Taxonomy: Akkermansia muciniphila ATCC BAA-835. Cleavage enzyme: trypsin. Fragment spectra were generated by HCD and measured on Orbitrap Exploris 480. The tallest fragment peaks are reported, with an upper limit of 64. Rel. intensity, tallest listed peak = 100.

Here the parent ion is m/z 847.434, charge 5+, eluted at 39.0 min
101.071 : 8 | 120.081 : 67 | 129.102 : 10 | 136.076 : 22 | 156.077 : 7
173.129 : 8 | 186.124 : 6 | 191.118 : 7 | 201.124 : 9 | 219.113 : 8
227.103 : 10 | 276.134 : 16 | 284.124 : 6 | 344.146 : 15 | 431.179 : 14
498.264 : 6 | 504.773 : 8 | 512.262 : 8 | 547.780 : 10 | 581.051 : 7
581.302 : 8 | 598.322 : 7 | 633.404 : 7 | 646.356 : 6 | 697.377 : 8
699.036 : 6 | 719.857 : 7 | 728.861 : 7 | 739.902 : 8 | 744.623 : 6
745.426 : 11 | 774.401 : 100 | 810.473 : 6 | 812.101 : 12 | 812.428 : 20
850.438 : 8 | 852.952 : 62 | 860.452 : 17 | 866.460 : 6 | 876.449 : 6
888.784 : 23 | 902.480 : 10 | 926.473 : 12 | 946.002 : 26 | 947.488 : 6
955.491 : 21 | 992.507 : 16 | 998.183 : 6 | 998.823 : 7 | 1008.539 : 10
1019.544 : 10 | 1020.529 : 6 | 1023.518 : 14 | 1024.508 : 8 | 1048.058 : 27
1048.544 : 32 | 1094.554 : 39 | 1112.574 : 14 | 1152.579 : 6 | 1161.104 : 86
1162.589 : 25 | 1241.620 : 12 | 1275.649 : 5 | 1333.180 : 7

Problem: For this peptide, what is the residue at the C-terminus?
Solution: Residue: arginine (R).

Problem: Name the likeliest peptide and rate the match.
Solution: FAGKIEVDYAFQSLDDLPEGFSVPEGREKPWGTAHALR
Match probability: 0.90

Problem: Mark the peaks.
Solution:
- 101.071: imm(Q)
- 120.081: imm(F)
- 136.076: imm(Y)
- 173.129: int SL-CO
- 186.124: int GK
- 191.118: a2
- 201.124: int SL
- 219.113: b2
- 227.103: int PE
- 276.134: b3
- 284.124: int PEG
- 344.146: int EVD
- 431.179: int SLDD
- 504.773: y9++
- 512.262: b9++
- 547.780: b10++
- 646.356: b6
- 699.036: y19+++
- 719.857: b13-H2O++
- 728.861: b13++
- 739.902: y13++
- 745.426: b7
- 774.401: y21+++
- 812.101: y22+++
- 812.428: y22+++ isotope
- 850.438: y23+++
- 852.952: y15++
- 860.452: b8
- 888.784: y24+++
- 902.480: y16++
- 926.473: y25+++
- 946.002: y17++
- 955.491: y26+++
- 1008.539: y9
- 1019.544: y18++
- 1023.518: b9
- 1048.058: y19++
- 1094.554: b10
- 1112.574: y20++
- 1152.579: y21-NH3++
- 1161.104: y21++
- 1241.620: b11

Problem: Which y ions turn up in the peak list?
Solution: y9, y13, y15, y16, y17, y18, y19, y20, y21, y22, y23, y24, y25 and y26.

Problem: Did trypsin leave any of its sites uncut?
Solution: 2; cleavage was missed after K4 and R27.

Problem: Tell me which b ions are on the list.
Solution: b2, b3, b6, b7, b8, b9, b10, b11 and b13.

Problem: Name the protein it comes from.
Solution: Nucleotidyl transferase domain-containing protein (Amuc_0031, B2UL89), residues 57 to 94.